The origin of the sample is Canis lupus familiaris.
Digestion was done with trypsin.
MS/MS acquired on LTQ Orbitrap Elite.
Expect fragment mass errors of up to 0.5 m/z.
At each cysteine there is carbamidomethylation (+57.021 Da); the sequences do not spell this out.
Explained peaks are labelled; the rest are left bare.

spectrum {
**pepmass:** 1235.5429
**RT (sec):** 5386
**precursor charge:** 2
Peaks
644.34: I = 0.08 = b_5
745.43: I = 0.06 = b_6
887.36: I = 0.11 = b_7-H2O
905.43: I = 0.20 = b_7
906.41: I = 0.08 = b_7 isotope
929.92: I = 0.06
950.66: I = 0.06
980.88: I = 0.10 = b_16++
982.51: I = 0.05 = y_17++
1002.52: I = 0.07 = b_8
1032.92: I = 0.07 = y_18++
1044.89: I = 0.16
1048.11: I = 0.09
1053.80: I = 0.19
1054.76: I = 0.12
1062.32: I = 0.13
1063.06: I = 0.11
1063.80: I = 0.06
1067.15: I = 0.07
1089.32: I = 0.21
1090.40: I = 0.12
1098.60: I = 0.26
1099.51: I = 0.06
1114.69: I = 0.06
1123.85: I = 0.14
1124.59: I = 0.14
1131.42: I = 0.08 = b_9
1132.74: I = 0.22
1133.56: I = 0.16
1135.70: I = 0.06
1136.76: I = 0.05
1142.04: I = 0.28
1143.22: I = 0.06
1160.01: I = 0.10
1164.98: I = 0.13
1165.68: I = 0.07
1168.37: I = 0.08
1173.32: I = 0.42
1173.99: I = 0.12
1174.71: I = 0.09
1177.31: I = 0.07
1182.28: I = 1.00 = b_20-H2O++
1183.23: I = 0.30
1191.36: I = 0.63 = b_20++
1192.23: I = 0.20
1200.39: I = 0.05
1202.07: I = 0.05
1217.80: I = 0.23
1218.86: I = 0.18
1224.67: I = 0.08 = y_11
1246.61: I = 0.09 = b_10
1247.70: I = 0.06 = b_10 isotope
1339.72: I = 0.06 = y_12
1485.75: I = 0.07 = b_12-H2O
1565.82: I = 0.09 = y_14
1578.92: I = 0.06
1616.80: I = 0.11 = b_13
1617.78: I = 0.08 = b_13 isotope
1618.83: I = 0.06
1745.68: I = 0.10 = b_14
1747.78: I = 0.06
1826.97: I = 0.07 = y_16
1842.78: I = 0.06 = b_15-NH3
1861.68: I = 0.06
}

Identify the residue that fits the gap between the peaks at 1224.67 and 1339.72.
The residue matching the gap of 115.05 is aspartate (D), residue mass 115.03.

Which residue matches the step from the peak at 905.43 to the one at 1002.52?
The gap equals 97.09 and corresponds to proline (P), which has a residue mass of 97.05.

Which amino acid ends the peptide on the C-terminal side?
A = alanine.

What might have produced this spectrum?
EEFTHTCPEDKEIENTYASVA
Certainty: 0.99